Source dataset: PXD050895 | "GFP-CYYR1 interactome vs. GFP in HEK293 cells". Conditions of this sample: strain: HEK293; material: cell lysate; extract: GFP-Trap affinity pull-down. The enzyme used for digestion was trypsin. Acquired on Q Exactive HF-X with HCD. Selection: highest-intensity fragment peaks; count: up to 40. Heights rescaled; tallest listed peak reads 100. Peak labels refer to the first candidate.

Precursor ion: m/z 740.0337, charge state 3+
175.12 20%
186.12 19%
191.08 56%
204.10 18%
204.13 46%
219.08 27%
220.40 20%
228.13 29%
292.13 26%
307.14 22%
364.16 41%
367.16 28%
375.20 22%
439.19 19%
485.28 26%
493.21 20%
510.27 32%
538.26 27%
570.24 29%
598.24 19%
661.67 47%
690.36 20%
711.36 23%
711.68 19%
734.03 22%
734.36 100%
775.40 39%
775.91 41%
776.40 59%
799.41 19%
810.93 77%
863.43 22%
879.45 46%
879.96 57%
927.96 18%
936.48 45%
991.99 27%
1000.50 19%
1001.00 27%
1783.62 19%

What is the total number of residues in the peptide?
The peptide is 21 residues long.

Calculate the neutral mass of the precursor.
That works out to 2217.079 Da: (m/z − 1.00728) × 3.

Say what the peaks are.
204.13,y2
307.14,y3
364.16,y4
493.21,y5
734.36,y7
690.36,y13^2
775.40,y15^2
810.93,y16^2
879.45,y17^2
936.48,y18^2
1000.50,y19^2
219.08,b2
598.24,b5
799.41,b15^2
863.43,b16^2
927.96,b17^2
186.12,y2-18
991.99,y19-17^2
191.08,a2
570.24,a5
734.03,precursor-18^3
775.91,y15^2 iso1
776.40,y15^2 iso2
879.96,y17^2 iso1
1001.00,y19^2 iso1

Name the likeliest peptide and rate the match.
  SMQNHAAVFRVGSVLQEGCGK, probability 0.99

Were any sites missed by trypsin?
The chain stayed uncut after R10, which makes 1.

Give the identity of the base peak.
The peak at m/z 734.36 is the ion y7, which here means the last 7 residues (LQEGCGK), charge 1+.